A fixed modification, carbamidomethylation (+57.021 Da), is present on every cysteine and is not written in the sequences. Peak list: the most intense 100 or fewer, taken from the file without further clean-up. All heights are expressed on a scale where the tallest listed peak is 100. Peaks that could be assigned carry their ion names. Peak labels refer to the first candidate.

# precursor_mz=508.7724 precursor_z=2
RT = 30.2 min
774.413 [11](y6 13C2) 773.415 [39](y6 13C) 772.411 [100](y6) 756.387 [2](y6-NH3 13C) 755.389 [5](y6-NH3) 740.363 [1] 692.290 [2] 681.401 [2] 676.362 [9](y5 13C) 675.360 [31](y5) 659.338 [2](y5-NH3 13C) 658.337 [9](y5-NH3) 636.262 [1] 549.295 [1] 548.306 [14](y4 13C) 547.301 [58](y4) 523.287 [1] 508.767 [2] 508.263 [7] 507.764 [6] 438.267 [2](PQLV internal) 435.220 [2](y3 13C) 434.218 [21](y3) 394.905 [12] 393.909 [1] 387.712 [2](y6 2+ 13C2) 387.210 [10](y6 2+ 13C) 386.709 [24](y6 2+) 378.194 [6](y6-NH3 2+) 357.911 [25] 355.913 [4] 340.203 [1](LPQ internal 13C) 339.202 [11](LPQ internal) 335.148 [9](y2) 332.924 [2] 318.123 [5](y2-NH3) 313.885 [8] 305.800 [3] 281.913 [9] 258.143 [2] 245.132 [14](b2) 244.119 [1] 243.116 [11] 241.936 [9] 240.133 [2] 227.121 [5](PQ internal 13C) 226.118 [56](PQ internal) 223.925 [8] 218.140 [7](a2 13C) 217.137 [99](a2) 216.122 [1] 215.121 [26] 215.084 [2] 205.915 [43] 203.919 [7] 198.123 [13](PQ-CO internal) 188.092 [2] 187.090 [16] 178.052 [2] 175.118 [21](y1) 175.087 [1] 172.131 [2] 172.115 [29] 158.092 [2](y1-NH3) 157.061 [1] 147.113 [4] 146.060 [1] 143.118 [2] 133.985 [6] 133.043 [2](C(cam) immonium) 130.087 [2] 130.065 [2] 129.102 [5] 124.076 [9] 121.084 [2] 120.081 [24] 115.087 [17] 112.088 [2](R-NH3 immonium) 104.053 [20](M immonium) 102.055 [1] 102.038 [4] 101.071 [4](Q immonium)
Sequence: MLPQLVCR, confident, 99%
Modifications: only the fixed ones
Molecular formula: C43H77N13O11S2
Mass error: -0.4 ppm
Share of listed intensity explained: 65%
Bond coverage: 6 of 7
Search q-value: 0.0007
Species: Homo sapiens

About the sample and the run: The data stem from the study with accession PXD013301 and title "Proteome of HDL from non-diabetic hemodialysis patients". The sample was taken from Homo sapiens. Experimental condition: material: HDL from plasma; clinical group: hemodialysis, non-diabetic. Proteins were cut into peptides with trypsin. Spectrometer: Q Exactive.